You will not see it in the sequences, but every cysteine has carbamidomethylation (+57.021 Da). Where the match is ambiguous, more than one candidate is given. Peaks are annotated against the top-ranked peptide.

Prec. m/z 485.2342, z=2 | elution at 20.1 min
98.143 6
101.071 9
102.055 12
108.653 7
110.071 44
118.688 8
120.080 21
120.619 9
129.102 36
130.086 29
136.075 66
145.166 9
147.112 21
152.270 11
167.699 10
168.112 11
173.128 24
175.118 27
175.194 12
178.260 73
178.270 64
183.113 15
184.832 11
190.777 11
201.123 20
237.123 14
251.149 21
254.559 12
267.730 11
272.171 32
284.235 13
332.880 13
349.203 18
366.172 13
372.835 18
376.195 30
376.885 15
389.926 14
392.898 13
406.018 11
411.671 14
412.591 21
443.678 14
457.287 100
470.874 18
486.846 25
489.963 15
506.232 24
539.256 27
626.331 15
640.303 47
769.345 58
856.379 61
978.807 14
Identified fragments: imm. E at 102.06, imm. Y at 136.08, a2 at 173.13, y1 at 175.12, b2-H2O at 183.11, b2 at 201.12, y3 at 376.20, y4 at 539.26, y5 at 640.30, y6 at 769.35, y7 at 856.38
Best match: LSETYSNR, almost certain
Mass error: -2.6 ppm
Backbone bonds with an ion: 6 of 7
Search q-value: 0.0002
Residues whose order the peaks leave open: S6-N7

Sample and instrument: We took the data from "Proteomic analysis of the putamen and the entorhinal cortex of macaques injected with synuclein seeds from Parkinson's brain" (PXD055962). Sample conditions: organism: Papio (baboon). Protein cleavage by trypsin. Fragmentation: HCD; instrument: Orbitrap Fusion Lumos.